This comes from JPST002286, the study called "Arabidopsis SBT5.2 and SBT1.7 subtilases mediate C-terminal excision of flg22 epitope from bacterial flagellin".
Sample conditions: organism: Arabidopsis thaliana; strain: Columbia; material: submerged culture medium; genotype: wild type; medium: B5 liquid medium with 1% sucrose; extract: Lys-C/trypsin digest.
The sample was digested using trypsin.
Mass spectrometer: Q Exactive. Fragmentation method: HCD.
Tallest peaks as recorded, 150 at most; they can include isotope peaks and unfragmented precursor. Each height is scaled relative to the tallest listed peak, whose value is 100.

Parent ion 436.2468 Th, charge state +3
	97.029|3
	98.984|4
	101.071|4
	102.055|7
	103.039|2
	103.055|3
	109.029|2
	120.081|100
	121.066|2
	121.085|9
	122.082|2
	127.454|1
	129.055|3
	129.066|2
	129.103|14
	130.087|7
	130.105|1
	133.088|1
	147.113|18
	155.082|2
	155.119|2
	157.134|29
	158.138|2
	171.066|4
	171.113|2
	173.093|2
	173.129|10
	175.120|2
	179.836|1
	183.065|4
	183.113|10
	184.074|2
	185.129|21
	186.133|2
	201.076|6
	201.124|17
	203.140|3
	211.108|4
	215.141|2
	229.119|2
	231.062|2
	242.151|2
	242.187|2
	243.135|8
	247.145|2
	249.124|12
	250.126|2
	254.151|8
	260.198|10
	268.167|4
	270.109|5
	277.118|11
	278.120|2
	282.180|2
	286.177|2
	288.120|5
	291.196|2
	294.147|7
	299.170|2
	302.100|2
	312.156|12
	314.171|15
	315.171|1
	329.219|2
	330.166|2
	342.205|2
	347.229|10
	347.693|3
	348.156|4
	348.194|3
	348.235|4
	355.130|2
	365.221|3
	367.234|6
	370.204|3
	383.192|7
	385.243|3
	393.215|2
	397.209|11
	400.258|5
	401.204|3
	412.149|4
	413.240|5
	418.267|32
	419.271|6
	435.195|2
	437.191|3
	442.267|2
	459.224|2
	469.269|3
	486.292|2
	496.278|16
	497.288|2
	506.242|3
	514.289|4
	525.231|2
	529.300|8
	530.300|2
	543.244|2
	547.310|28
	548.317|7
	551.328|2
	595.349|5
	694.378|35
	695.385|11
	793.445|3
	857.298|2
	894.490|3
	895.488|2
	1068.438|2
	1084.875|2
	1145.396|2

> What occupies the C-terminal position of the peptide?
Lysine (K)

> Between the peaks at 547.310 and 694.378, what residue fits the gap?
Difference 147.068, in line with phenylalanine (F) (residue mass 147.068).

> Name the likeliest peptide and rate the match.
ALEVTVFEASLK
Est. probability: 99%
Not ruled out: none

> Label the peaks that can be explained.
- 102.055: immonium E
- 120.081: immonium F
- 121.085: immonium F M+1
- 129.103: y1-H2O
- 130.087: y1-NH3
- 130.105: y1-H2O M+1
- 147.113: y1
- 157.134: a2
- 158.138: a2 M+1
- 185.129: b2
- 186.133: b2 M+1
- 201.124: y4-NH3++
- 211.108: int. EV-H2O
- 215.141: int. LE-CO
- 229.119: int. EV
- 242.187: y2-H2O
- 243.135: int. LE
- 247.145: int. VF
- 249.124: int. FE-CO
- 250.126: int. FE-CO M+1
- 260.198: y2
- 270.109: int. EAS-H2O
- 277.118: int. FE
- 278.120: int. FE M+1
- 286.177: a3
- 288.120: int. EAS
- 312.156: int. EVT-H2O
- 314.171: b3
- 329.219: y3-H2O
- 330.166: int. EVT
- 342.205: int. LEV
- 347.229: y3
- 347.693: y6++
- 348.156: int. FEA
- 348.194: int. TVF
- 385.243: a4
- 400.258: y4-H2O
- 401.204: int. EASL
- 413.240: b4
- 418.267: y4
- 419.271: y4 M+1
- 486.292: a5
- 496.278: b5-H2O
- 497.288: y9++
- 514.289: b5
- 529.300: y5-H2O
- 530.300: y5-H2O M+1
- 547.310: y5
- 548.317: y5 M+1
- 595.349: b6-H2O
- 694.378: y6
- 695.385: y6 M+1
- 793.445: y7
- 894.490: y8
- 895.488: y8 M+1

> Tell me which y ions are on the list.
y1, y2, y3, y4, y5, y6, y7, y8 and y9.

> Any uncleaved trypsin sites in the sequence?
No missed cleavages.

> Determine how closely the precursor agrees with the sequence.
The deviation from the calculated m/z of 436.2466 is +0.4 ppm.

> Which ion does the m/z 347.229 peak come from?
Ion: y3. m/z: 347.229. Corresponds to the last 3 residues (SLK), charge 1+.